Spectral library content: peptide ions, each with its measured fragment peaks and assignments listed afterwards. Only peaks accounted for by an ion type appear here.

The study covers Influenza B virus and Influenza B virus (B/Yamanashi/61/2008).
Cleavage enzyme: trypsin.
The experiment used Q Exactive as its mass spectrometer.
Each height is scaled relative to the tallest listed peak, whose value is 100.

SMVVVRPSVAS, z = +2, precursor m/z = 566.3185
104.054 4 imm M
106.051 17 y1
112.089 4 imm R-NH3
143.119 21 int VA-CO
159.077 9 y2-H2O
171.114 21 int VA
171.150 11 int VV-CO
177.088 12 y2
191.086 72 a2
199.146 6 int VV
219.081 100 b2
318.150 32 b3
355.199 4 int PSVA
460.242 5 y5
616.343 9 y6
715.412 40 y7
814.482 57 y8
913.554 43 y9
955.547 7 b9
Confidence: confident